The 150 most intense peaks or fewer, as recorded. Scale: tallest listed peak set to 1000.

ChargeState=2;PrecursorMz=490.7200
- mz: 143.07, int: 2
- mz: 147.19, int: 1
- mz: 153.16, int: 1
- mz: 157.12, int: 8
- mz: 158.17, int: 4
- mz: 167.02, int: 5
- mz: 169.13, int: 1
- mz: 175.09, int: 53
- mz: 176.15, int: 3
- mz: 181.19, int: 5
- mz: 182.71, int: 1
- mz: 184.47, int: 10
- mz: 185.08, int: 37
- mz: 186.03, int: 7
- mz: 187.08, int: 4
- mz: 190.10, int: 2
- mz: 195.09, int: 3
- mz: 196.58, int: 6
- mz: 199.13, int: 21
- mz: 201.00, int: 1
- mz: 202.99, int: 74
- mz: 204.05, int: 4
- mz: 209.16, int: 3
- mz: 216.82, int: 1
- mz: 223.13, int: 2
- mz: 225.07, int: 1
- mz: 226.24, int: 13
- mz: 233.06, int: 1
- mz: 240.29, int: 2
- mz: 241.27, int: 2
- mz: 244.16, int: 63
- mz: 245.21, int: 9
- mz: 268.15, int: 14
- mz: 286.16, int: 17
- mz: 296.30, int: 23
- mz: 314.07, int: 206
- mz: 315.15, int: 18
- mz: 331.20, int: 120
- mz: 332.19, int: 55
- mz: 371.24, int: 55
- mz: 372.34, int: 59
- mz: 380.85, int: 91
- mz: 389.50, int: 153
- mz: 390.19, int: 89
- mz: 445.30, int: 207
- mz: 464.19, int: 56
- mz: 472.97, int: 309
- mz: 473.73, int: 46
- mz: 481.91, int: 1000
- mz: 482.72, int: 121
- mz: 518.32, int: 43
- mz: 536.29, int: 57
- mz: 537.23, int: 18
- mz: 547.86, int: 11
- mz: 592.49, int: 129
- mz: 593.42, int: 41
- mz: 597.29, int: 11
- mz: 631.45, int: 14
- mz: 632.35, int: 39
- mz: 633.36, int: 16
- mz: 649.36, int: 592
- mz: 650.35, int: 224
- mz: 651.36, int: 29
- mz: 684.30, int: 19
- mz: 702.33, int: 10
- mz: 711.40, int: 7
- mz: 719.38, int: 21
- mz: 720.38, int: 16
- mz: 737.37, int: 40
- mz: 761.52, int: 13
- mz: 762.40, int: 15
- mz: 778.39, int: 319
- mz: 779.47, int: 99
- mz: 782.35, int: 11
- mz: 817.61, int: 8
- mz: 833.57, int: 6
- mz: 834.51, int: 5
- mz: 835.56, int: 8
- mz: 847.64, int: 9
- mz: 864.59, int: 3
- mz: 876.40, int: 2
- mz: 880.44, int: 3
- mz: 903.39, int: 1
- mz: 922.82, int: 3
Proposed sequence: DSEGFNSPK (almost certain)
Calculated mass: 979.4247 Da
Error: +0.8 ppm
Bonds covered: 6 of 8
Organism: Homo sapiens
Neutral mass: 979.425 Da
Residues the ladder does not order: D1-S2, P8-K9
Marked peaks:
| m/z | ion |
|---|---|
| 175.09 | a2 |
| 185.08 | b2-H2O |
| 202.99 | b2 |
| 244.16 | y2 |
| 314.07 | b3-H2O |
| 331.20 | y3 |
| 332.19 | b3 |
| 371.24 | b4-H2O |
| 380.85 | y7-H2O^2 |
| 390.19 | y7^2 |
| 445.30 | y4 |
| 481.91 | parent-H2O^2 |
| 518.32 | b5-H2O |
| 536.29 | b5 |
| 537.23 | b5+i |
| 592.49 | y5 |
| 593.42 | y5+i |
| 649.36 | y6 |
| 719.38 | b7-H2O |
| 737.37 | b7 |
| 778.39 | y7 |
| 779.47 | y7+i |

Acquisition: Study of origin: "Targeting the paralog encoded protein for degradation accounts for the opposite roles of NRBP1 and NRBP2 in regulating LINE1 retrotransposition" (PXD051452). Species of origin: Homo sapiens. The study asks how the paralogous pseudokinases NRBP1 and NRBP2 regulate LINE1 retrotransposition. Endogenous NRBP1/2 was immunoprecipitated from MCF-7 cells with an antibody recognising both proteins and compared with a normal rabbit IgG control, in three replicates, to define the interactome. Peptides were produced with trypsin as the protease. Fragment m/z values are accurate only to about 0.5.